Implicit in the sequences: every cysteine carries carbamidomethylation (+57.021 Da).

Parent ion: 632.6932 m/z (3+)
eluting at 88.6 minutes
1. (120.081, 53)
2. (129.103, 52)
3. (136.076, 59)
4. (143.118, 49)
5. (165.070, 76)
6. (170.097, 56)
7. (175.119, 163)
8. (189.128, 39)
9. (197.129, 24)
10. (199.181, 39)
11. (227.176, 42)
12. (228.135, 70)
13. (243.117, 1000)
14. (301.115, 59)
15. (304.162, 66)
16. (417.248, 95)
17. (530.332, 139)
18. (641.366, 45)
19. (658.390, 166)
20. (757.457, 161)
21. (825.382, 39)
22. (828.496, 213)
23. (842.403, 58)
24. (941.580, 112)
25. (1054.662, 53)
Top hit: GGTNINDAVLLAVQLLER
Certainty: near certain
Not ruled out: none close
Molecular formula: C82H142N24O27
Calculated mass: 1895.0476 Da
Error: +5.3 ppm
Bonds covered: 9 of 17
Protein: Inter-alpha-trypsin inhibitor heavy chain 4 (ITIH4, A0A3Q2H3F6)
Position in protein: 424-441
Measured neutral mass: 1895.058 Da
Stretches of unproven order: G1-V9
Peak assignments:
y7: 828.496
y5: 658.390
y1: 175.119
y6: 757.457
y4: 530.332
y8: 941.580
y3: 417.248
internal NI: 228.135
y2: 304.162
internal NDA: 301.115
b9: 842.403
y9: 1054.662
y5-NH3: 641.366
internal LL: 227.176
internal LL-CO: 199.181
b9-NH3: 825.382

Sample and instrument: Species of origin: Equus caballus. Sample conditions: material: synovial fluid; digestion: Lys-C then trypsin. Digestion: trypsin. The instrument in this experiment was Q Exactive.